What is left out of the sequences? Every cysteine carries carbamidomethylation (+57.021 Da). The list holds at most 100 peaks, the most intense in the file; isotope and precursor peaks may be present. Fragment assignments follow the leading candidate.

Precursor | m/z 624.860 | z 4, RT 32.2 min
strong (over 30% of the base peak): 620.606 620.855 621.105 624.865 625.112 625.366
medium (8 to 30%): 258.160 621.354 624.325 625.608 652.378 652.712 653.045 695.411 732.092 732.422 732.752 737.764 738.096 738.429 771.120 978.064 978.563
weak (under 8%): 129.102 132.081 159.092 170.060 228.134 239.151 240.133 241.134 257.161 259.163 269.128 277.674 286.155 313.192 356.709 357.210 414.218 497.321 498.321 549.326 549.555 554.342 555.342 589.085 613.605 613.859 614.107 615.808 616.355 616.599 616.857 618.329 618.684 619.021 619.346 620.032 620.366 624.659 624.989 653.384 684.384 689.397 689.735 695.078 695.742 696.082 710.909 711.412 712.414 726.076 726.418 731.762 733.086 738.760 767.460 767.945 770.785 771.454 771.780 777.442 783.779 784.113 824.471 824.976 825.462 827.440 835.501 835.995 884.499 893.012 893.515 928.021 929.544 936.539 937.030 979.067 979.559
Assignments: 497.321: y4, 554.342: y5 +G, 277.674: y5²⁺, 313.192: y6²⁺ +A, 712.414: y7 +S, 356.709: y7²⁺, 827.440: y8 +D, 710.909: y13²⁺, 767.460: y14²⁺ +I, 824.471: y15²⁺ +N, 929.544: y17²⁺ +PL, 620.032: y17³⁺, 978.064: y18²⁺ +P, 652.378: y18³⁺, 695.078: y19³⁺ +K, 737.764: y20³⁺ +Q, 770.785: y21³⁺ +V, 286.155: b2 +WV, 414.218: b3 +Q, 835.501: b14²⁺, 893.012: b15²⁺ +D, 936.539: b16²⁺ +S, 129.102: y1-H2O, 777.442: b13-NH3²⁺, 884.499: b15-NH3²⁺, 928.021: b16-NH3²⁺, 258.160: a2, 620.366: precursor-H2O⁴⁺, 620.606: precursor-NH3⁴⁺, 624.865: precursor⁴⁺, 228.134: int. VQ, 257.161: int. QK, 159.092: immonium W, 259.163: a2 M+1, 357.210: y7²⁺ M+1, 498.321: y4 M+1, 555.342: y5 M+1, 620.855: precursor-NH3⁴⁺ M+1, 621.105: precursor-NH3⁴⁺ M+2, 621.354: precursor-NH3⁴⁺ M+3, 625.112: precursor⁴⁺ M+1, 625.366: precursor⁴⁺ M+2, 652.712: y18³⁺ M+1, 653.045: y18³⁺ M+2, 653.384: y18³⁺ M+3, 695.411: y19³⁺ M+1, 695.742: y19³⁺ M+2, 696.082: y19³⁺ M+3, 711.412: y13²⁺ M+1, 738.096: y20³⁺ M+1, 738.429: y20³⁺ M+2, 738.760: y20³⁺ M+3, 771.120: y21³⁺ M+1, 771.454: y21³⁺ M+2, 824.976: y15²⁺ M+1, 835.995: b14²⁺ M+1, 893.515: b15²⁺ M+1, 978.563: y18²⁺ M+1, 979.067: y18²⁺ M+2
Hits:
- WVQKPPLNIQRPLVDSAGPRPK	0.99
Mods: none
Molecular formula: C114H186N34O29
Theoretical neutral mass: 2495.4125 Da
Share of listed intensity explained: 79%
Backbone bonds with an ion: 13 of 21
Order taken from the database: P6-L7, Q10-V14, P19-K22

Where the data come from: Recorded for this sample: run type: standard. Fragmentation type: HCD. No biological sample was used; the peptides were synthesised.